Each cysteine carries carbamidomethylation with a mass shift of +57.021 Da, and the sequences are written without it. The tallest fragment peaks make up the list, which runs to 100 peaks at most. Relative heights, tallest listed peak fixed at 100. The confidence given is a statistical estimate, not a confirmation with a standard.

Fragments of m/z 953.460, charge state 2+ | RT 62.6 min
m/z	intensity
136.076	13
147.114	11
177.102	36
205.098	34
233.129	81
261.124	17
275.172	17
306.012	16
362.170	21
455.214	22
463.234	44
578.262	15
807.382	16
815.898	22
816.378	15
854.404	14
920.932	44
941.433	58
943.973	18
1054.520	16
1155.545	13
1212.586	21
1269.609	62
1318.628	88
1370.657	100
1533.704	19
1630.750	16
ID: GFAPYTGGTLSYIDGMGAK (confidence 99%)
Mods: none; Chemical formula: C86H128N20O27S; Calculated monoisotopic mass: 1904.8978 Da; Explained intensity: 75%; Bonds covered: 13 of 18; From protein: enoyl-CoA hydratase (fadB, Q578S1); Position in protein: 672-690; Species: Brucella abortus
What each peak is: y1 (147.114); y3 (275.172); y5 (463.234); y6 (578.262); y8 (854.404); y9 (941.433); y10 (1054.520); y12 (1212.586); y13 (1269.609); y14 (1370.657); y15 (1533.704); y16 (1630.750); y16++ (815.898); b2 (205.098); y16-NH3++ (807.382); a2 (177.102); int PY-CO (233.129); int PY (261.124); int PYT (362.170); immonium Y (136.076)

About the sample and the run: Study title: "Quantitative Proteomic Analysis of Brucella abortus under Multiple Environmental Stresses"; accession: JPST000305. In terms of species, the sample is from Brucella abortus. Conditions of this sample: strain: 104-M; material: cells. The digesting enzyme was trypsin. Instrument for these spectra: Q Exactive.